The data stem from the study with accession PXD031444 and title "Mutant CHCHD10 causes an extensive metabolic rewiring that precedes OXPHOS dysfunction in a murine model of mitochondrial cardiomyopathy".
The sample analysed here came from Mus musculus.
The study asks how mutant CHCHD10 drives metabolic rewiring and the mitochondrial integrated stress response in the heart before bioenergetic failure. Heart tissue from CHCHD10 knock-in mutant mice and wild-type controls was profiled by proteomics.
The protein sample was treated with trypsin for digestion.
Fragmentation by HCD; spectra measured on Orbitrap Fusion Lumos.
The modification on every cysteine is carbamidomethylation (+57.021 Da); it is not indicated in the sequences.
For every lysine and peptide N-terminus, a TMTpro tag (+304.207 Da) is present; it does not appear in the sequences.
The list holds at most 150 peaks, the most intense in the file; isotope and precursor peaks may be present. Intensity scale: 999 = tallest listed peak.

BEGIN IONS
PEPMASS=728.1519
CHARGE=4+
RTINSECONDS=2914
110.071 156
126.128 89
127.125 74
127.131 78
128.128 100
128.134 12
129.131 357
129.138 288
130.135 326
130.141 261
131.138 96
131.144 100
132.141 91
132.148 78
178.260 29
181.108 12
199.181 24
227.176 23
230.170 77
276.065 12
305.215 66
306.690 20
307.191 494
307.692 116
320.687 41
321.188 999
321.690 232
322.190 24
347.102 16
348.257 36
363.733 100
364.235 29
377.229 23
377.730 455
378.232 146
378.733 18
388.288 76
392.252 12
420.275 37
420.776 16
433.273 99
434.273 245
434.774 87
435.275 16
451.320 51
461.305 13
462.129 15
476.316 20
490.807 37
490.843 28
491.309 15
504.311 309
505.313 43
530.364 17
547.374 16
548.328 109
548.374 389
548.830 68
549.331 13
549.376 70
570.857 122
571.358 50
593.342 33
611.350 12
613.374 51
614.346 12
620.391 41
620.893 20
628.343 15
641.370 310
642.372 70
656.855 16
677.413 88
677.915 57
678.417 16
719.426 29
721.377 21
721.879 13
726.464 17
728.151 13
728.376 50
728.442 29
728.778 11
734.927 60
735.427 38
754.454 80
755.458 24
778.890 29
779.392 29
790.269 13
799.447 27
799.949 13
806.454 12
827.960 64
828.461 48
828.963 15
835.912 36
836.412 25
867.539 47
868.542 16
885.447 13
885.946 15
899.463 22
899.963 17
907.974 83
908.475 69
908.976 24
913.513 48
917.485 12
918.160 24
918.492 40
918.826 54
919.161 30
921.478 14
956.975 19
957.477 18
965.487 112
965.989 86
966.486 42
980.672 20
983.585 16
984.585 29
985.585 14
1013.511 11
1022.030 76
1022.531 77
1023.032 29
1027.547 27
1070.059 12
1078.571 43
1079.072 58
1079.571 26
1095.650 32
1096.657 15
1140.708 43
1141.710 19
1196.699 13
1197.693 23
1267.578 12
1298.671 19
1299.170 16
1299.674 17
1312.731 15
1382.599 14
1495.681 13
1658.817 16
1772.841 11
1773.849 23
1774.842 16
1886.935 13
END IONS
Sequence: QAHILLDCGEDNVCKPK, confident
Mods: only the fixed ones | Molecular formula: C107[13C]21H212N28[15N]6O37S2 | Mass error: +2.2 ppm | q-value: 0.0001 | Organism: Mus musculus | Observed mass: 2908.578 Da | Residues whose order the peaks leave open: none
Peak labels: 451.32 y1, 548.37 y2, 980.67 y3, 490.84 y3²⁺, 1140.71 y4, 570.86 y4²⁺, 620.39 y5²⁺, 677.41 y6²⁺, 734.93 y7²⁺, 799.45 y8²⁺, 827.96 y9²⁺, 907.97 y10²⁺, 965.49 y11²⁺, 1022.03 y12²⁺, 1078.57 y13²⁺, 433.27 b1, 504.31 b2, 641.37 b3, 321.19 b3²⁺, 754.45 b4, 377.73 b4²⁺, 867.54 b5, 434.27 b5²⁺, 1095.65 b7, 548.33 b7²⁺, 628.34 b8²⁺, 656.86 b9²⁺, 721.38 b10²⁺, 778.89 b11²⁺, 835.91 b12²⁺, 885.45 b13²⁺, 530.36 y2-H2O, 899.46 y10-NH3²⁺, 956.98 y11-NH3²⁺, 1013.51 y12-NH3²⁺, 1070.06 y13-NH3²⁺, 476.32 a2, 613.37 a3, 726.46 a4, 728.15 prec⁴⁺, 199.18 internal IL-CO, 227.18 internal IL, 276.07 internal DC, 322.19 internal AHI, 347.10 internal CGE, 364.24 internal HIL, 435.28 internal AHIL, 462.13 internal DCGE, 593.34 internal CK, 806.45 internal NVCK, 110.07 Imm-H, 305.22 intact tag, 126.13 reporter, 127.13 reporter, 127.13 reporter, 128.13 reporter, 128.13 reporter, 129.13 reporter, 129.14 reporter, 130.14 reporter, 130.14 reporter, 131.14 reporter, 131.14 reporter, 132.14 reporter, 132.15 reporter, 321.69 b3²⁺ 13C, 378.23 b4²⁺ 13C, 378.73 b4²⁺ 13C2, 434.77 b5²⁺ 13C, 505.31 b2 13C, 548.83 b7²⁺ 13C, 549.33 b7²⁺ 13C2, 549.38 y2 13C, 571.36 y4²⁺ 13C, 620.89 y5²⁺ 13C, 642.37 b3 13C, 677.92 y6²⁺ 13C, 678.42 y6²⁺ 13C2, 721.88 b10²⁺ 13C, 735.43 y7²⁺ 13C, 755.46 b4 13C, 779.39 b11²⁺ 13C, 799.95 y8²⁺ 13C, 828.46 y9²⁺ 13C, 828.96 y9²⁺ 13C2, 836.41 b12²⁺ 13C, 868.54 b5 13C, 885.95 b13²⁺ 13C, 899.96 y10-NH3²⁺ 13C, 908.48 y10²⁺ 13C, 908.98 y10²⁺ 13C2, 957.48 y11-NH3²⁺ 13C, 965.99 y11²⁺ 13C, 966.49 y11²⁺ 13C2, 1022.53 y12²⁺ 13C, 1023.03 y12²⁺ 13C2, 1079.07 y13²⁺ 13C, 1079.57 y13²⁺ 13C2, 1096.66 b7 13C, 1141.71 y4 13C